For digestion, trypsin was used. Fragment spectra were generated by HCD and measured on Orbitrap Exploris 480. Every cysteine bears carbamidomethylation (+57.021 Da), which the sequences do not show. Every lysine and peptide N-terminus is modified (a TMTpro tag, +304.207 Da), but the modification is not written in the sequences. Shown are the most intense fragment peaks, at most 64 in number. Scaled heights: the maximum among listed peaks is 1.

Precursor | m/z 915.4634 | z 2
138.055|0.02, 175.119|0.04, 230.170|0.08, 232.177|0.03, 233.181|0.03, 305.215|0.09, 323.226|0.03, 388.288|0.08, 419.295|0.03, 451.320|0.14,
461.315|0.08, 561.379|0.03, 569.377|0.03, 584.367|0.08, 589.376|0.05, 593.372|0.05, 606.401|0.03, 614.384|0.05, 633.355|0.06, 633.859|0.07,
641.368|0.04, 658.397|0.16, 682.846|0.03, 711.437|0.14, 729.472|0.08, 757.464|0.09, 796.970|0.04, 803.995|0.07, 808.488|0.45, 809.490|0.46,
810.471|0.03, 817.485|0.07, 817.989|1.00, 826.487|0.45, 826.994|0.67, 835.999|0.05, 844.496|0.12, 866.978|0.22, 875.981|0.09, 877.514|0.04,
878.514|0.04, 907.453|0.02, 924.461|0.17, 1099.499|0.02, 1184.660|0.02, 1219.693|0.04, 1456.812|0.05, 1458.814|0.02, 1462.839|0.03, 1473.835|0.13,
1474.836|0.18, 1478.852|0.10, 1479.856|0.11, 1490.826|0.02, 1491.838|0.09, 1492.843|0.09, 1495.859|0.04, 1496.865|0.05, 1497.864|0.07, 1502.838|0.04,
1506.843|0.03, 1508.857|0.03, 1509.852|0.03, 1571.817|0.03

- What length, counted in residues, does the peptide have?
  9 amino acid residues.

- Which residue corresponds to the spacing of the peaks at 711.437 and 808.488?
  The gap equals 97.051 and corresponds to proline (P), which has a residue mass of 97.053.

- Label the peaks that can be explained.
  451.320 y1, 614.384 y2, 711.437 y3, 808.488 y4, 461.315 b1, 589.376 b2, 877.514 y5-H3PO4, 658.397 b3-H3PO4, 757.464 b4-H3PO4, 924.461 b5-H3PO4, 561.379 a2, 305.215 tag ion, 809.490 y4 M+1, 878.514 y5-H3PO4 M+1

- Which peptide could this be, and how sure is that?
  RQS[+79.9663]VS[+79.9663]PPYK
Conf.: very strong
Close rivals: n/a

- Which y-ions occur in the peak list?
  y1, y2, y3 and y4.

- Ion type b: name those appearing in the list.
  b1 and b2.

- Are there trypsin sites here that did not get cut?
  Number missed: 1, directly after R1.